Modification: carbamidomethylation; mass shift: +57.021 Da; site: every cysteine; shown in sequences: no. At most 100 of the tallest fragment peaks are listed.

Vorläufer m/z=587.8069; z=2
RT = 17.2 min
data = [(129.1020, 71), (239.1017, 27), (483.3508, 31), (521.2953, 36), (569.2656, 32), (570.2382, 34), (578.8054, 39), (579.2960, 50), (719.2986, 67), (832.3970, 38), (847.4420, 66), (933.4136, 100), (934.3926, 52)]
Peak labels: 719.30 y8 | 933.41 y10 | 521.30 b11(2+) | 578.81 precursor-H2O(2+) | 579.30 precursor-NH3(2+)
Putative peptide: KITIGGGGNKDD
Confidence: fairly confident
Competing matches: none found
Modified residues: none
Error: +0.2 ppm
Bonds covered: 3 of 11
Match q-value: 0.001
Source protein: Endoplasmic reticulum transmembrane protein (Dmel\CG13887, Q9W0M4)
Taxon: Drosophila melanogaster
Observed mass: 1173.599 Da

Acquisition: Organism: Drosophila melanogaster. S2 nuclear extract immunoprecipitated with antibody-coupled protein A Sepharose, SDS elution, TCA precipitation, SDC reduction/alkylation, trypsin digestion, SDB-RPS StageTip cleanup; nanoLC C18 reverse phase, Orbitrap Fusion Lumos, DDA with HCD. Experimental condition: strain: S2 cells; material: nuclear extract; extract: immunoprecipitation eluate. For digestion, trypsin was used. Run on Orbitrap Fusion Lumos.